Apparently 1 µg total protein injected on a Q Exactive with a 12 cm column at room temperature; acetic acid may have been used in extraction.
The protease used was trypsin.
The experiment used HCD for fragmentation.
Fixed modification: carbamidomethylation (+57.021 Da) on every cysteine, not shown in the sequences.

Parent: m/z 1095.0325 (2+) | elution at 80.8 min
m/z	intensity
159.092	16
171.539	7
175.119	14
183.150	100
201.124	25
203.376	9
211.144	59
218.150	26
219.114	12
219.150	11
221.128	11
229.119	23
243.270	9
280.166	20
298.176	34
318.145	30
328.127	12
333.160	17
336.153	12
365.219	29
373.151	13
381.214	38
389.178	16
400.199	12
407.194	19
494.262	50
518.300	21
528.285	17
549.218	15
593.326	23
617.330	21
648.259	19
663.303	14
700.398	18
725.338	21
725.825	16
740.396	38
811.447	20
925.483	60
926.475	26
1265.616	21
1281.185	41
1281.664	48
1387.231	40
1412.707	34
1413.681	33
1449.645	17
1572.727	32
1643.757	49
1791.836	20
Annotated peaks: y_2 +AK = 218.150, y_3 +F = 365.219, y_4 +E = 494.262, y_5 +V = 593.326, y_6 +F = 740.396, y_7 +A = 811.447, y_8 +N = 925.483, y_11 +ENI = 1281.664, y_12 +M = 1412.707, y_13 +C = 1572.727, y_14 +A = 1643.757, b_2 +PI = 211.144, b_3 +S = 298.176, b_6 +TFA = 617.330, b_13 = 1449.645, y_2-NH3 = 201.124, b_3-H2O = 280.166, b_4-H2O = 381.214, b_5-H2O = 528.285, a_2 = 183.150, internal FA = 219.114, internal VE = 229.119, internal STF-H2O = 318.145, internal STF = 336.153, internal STFA = 407.194
Sequence: PISTFACMENINAFVEFAK 99%
Mass error: +7.8 ppm
Share of listed intensity explained: 65%
Order not shown by the fragments: P1-I2, T4-F5, E9-I11, A18-K19